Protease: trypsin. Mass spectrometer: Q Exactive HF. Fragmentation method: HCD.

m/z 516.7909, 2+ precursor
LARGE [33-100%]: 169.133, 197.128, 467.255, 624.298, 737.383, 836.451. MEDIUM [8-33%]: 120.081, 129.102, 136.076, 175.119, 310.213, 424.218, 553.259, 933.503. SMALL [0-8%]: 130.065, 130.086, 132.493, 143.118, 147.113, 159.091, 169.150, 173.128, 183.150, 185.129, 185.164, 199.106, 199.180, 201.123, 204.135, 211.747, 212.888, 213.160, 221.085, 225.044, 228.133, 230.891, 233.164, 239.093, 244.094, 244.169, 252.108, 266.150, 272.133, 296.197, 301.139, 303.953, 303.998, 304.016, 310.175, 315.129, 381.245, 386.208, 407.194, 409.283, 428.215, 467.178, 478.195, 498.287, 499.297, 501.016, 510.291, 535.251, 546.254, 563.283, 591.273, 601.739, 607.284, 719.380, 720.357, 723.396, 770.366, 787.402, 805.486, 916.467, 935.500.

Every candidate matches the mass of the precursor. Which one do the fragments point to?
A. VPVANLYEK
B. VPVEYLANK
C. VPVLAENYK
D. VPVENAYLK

VPVLAENYK, candidate C.

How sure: firm, 99%
Ions assigned: 737.383 (y6), 169.133 (a2), 197.128 (b2), 467.255 (y8(2+)), 836.451 (y7), 624.298 (y5), 933.503 (y8), 424.218 (y3), 129.102 (y1-18), 553.259 (y4), 310.213 (internal PVL), 136.076 (imm Y), 147.113 (y1), 296.197 (b3), 310.175 (y2), 315.129 (internal AEN), 130.086 (y1-17), 185.164 (internal VL-28), 407.194 (y3-17), 720.357 (y6-17), 535.251 (y4-18), 510.291 (internal PVLAE), 409.283 (b4), 213.160 (internal VL), 478.195 (internal AENY), 428.215 (internal LAEN), 185.129 (internal LA), 244.094 (internal EN)